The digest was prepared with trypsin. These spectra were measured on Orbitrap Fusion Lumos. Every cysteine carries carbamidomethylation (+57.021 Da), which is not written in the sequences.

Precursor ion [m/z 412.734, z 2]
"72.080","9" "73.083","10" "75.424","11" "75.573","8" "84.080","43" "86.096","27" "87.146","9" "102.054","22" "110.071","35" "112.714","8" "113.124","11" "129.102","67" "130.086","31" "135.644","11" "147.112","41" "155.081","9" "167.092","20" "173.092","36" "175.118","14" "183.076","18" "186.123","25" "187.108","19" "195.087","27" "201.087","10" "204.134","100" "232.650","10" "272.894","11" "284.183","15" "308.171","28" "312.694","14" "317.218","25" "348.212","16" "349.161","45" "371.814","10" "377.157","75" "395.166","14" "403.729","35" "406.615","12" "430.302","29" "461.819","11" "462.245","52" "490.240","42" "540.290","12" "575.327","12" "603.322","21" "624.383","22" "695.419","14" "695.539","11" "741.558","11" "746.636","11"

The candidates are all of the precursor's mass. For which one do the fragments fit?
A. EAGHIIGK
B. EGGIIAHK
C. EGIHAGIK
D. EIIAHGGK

Final answer: A, EAGHIIGK.

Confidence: 99%
Ions assigned: imm. K-17 at 84.08, imm. L/I at 86.10, a1 at 102.05, imm. H at 110.07, y1-18 at 129.10, y1-17 at 130.09, y1 at 147.11, int GH-28 at 167.09, a2 at 173.09, b2-18 at 183.08, y2-18 at 186.12, y2-17 at 187.11, int GH at 195.09, b2 at 201.09, y2 at 204.13, y5^2+ at 284.18, int GHI at 308.17, y6^2+ at 312.69, y3 at 317.22, y7^2+ at 348.21, b4-18 at 377.16, b4 at 395.17, precursor-18^2+ at 403.73, y4 at 430.30, b5-18 at 490.24, b6-18 at 603.32, y6 at 624.38, y7 at 695.42